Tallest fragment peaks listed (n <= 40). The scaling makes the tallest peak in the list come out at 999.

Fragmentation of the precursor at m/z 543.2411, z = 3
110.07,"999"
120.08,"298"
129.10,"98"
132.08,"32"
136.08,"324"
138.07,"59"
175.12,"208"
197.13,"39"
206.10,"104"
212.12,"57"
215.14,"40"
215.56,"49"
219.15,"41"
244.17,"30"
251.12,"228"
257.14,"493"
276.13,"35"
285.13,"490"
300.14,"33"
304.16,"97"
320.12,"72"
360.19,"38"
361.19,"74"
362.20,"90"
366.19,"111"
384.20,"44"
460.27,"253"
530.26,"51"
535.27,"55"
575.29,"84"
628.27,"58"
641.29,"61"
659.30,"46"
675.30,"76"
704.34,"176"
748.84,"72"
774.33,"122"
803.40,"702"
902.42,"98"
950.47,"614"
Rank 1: MFGDFQKDT[Formyl]PEER (0.90)
Molecular formula: C70H102N18O25S | Calculated mass: 1626.6984 Da | Precursor error: +1.9 ppm | Intensity explained: 21% | Bond coverage: 8 of 12 | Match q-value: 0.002 | Source protein: transketolase (LOC100837200, I1H1V5) | Protein's organism: Brachypodium distachyon | Measured neutral mass: 1626.701 Da | Residues whose order the peaks leave open: G3-Q6, P10-E11
Labelled peaks:
* 175.12 = y1
* 304.16 = y2
* 530.26 = y4
* 659.30 = y5
* 774.33 = y6
* 902.42 = y7
* 675.30 = y11++
* 748.84 = y12++
* 641.29 = y5-H2O
* 251.12 = a2
* 320.12 = internal FGD
* 120.08 = immonium F

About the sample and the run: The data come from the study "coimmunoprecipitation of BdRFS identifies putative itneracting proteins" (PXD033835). Sample source (organism): Brachypodium distachyon. The sample: material: leaf; health: healthy; extract: co-immunoprecipitation eluate, in-gel trypsin digest. Proteins were digested with trypsin. Precursors were fragmented using HCD; instrument: Q Exactive HF.